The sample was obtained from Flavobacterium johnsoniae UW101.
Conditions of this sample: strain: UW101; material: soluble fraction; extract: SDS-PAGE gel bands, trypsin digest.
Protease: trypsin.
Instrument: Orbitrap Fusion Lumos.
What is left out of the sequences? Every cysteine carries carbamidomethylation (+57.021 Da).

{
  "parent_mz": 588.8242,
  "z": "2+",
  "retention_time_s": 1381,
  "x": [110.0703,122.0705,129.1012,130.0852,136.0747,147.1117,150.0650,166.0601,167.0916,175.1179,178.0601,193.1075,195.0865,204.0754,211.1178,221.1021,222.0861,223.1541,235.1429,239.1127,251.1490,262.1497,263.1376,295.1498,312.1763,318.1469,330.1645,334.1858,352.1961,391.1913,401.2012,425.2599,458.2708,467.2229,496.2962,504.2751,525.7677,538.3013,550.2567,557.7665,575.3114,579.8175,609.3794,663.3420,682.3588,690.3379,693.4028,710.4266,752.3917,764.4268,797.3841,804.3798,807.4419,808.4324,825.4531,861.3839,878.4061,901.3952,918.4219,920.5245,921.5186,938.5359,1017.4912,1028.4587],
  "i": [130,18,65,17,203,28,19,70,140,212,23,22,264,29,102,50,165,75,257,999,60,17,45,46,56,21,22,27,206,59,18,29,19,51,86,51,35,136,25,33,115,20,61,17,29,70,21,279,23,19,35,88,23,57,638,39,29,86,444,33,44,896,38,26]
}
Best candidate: THIDTLAIHR
Match probability: 99%
Monoisotopic mass: 1175.6411 Da | Mass error: -6.2 ppm | Cleavages seen: 9 of 9 | From protein: Nucleoid-associated protein (Fjoh_4924, A5FA46) | Organism: Flavobacterium johnsoniae | Neutral mass: 1175.634 Da | Cleavage: one end was not made by the enzyme | Order not fixed by the main ion series: none
Annotated peaks: 175.1179 y1, 312.1763 y2, 425.2599 y3, 496.2962 y4, 609.3794 y5, 710.4266 y6, 825.4531 y7, 938.5359 y8, 538.3013 y9²⁺, 239.1127 b2, 352.1961 b3, 467.2229 b4, 752.3917 b7, 295.1498 y2-NH3, 693.4028 y6-NH3, 807.4419 y7-H2O, 808.4324 y7-NH3, 920.5245 y8-H2O, 921.5186 y8-NH3, 221.1021 b2-H2O, 334.1858 b3-H2O, 550.2567 b5-H2O, 663.3420 b6-H2O, 211.1178 a2, 579.8175 p-H2O²⁺, 223.1541 HI-CO internal, 251.1490 HI internal, 330.1645 IDT internal, 401.2012 DTLA internal, 110.0703 imm. H